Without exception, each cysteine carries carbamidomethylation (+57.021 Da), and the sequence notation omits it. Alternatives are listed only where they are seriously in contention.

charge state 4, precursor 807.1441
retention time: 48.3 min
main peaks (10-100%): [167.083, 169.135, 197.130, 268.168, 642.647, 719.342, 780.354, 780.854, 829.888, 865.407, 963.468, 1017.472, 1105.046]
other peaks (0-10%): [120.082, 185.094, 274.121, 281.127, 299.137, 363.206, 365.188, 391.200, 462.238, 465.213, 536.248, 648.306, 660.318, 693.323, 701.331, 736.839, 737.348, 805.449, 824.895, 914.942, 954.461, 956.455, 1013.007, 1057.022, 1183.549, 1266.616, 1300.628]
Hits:
1. FSGVAGEAPSNPSVPVAVSSGPGRGDADSHASMK - 90%
PTMs: none
Molecular formula: C135H213N41O49S
Calculated monoisotopic mass: 3224.5157 Da
Precursor mass error: +9.8 ppm
Intensity explained: 90%
Bond coverage: 15 of 33
Source protein: FH1/FH2 domain-containing protein 1 (FHOD1, Q9Y613)
Protein's organism: Homo sapiens
Residues whose order the peaks leave open: F1-V4, G6-E7, P9-N11, P12-S13, G21-D28, S29-A31, S32-K34
Peaks accounted for: y20++ at 963.468, y18++ at 865.407, y20+++ at 642.647, b11 at 1017.472, b8 at 719.342, VP-CO internal at 169.135, y16++ isotope at 780.854, PS-H2O internal at 167.083, y16++ at 780.354, PVA internal at 268.168, y23++ at 1105.046, y17++ at 829.888, VP internal at 197.130, b13-H2O at 1183.549, a4 at 363.206, PSN-H2O internal at 281.127, y6 at 660.318, y19++ at 914.942, b14 at 1300.628, y21++ at 1013.007, PSN internal at 299.137, b31+++ at 954.461, b7 at 648.306, immonium F at 120.082, b4 at 391.200, b5 at 462.238, b8-H2O at 701.331, y15++ at 736.839, y14++ at 693.323, b3-H2O at 274.121, PS internal at 185.094, y3 at 365.188

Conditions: The sample derives from Homo sapiens. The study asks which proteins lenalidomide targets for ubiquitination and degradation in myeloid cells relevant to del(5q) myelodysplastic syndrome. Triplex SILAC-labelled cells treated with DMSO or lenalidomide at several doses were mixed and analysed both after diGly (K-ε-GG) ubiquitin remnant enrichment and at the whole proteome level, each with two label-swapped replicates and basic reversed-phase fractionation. Conditions of this sample: extract: whole proteome; method: triplex SILAC (light/medium/heavy), basic reversed-phase fractionation, Q Exactive; silac mix: light lenalidomide 1 uM, medium lenalidomide 10 uM, heavy DMSO; fraction: 03. Cleaved with trypsin. Fragmentation method: HCD.